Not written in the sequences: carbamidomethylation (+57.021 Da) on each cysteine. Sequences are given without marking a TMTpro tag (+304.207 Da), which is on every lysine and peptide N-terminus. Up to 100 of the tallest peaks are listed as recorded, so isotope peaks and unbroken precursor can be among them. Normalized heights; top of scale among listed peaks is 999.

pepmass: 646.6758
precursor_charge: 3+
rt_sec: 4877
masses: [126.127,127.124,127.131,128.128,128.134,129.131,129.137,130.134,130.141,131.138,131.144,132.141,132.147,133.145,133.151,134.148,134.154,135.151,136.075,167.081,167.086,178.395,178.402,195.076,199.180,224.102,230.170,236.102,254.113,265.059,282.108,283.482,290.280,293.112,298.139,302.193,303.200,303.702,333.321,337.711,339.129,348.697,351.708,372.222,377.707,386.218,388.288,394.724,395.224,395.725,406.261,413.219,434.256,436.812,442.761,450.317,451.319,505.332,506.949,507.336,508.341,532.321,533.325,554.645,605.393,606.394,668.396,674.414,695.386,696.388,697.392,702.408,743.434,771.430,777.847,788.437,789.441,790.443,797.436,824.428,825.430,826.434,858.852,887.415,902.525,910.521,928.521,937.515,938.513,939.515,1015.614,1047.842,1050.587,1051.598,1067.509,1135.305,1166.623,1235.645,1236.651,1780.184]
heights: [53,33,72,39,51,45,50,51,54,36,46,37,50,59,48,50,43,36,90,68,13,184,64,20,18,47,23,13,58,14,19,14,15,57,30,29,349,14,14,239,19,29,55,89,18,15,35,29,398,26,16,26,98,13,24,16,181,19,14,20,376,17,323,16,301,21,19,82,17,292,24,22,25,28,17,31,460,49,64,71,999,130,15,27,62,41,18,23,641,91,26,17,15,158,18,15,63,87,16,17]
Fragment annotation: 451.32 is y1 +K; 508.34 is y2 +G; 605.39 is y3 +P; 303.20 is y3++; 887.42 is y5 +DS[+79.9663]; 434.26 is b1 +E; 533.33 is b2 +V; 696.39 is b3 +Y; 825.43 is b4 +E; 938.51 is b5 +L; 1051.60 is b6 +L; 1166.62 is b7 +D; 674.41 is y4-H3PO4; 337.71 is y4-H3PO4++; 789.44 is y5-H3PO4; 395.22 is y5-H3PO4++; 902.53 is y6-H3PO4; 1015.61 is y7-H3PO4; 1235.65 is b8-H3PO4; 406.26 is a1; 505.33 is a2; 668.40 is a3; 797.44 is a4; 910.52 is a5; 265.06 is internal-S[+79.9663]P; 293.11 is internal-YE; 136.08 is imm Y; 126.13 is tag reporter; 127.12 is tag reporter; 127.13 is tag reporter; 128.13 is tag reporter; 128.13 is tag reporter; 129.13 is tag reporter; 129.14 is tag reporter; 130.13 is tag reporter; 130.14 is tag reporter; 131.14 is tag reporter; 131.14 is tag reporter; 132.14 is tag reporter; 132.15 is tag reporter; 133.15 is tag reporter; 133.15 is tag reporter; 134.15 is tag reporter; 134.15 is tag reporter; 135.15 is tag reporter; 303.70 is y3++ isotope; 395.73 is y5-H3PO4++ isotope; 606.39 is y3 isotope; 697.39 is b3 isotope; 790.44 is y5-H3PO4 isotope; 826.43 is b4 isotope; 939.52 is b5 isotope; 1236.65 is b8-H3PO4 isotope
Top hit: EVYELLDS[+79.9663]PGK, 0.99
Precursor mass error: +0.6 ppm
Matched intensity: 83%
Cleavages seen: 10 of 10
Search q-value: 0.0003
Observed mass: 1937.006 Da
Residues the ladder does not order: none

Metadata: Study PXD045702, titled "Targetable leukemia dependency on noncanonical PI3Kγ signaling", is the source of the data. Source species: Homo sapiens. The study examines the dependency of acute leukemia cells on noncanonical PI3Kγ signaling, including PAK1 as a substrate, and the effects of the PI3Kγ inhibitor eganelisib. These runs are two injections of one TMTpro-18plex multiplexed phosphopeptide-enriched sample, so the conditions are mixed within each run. enzyme=trypsin. Fragmentation: HCD; instrument: Orbitrap Fusion Lumos.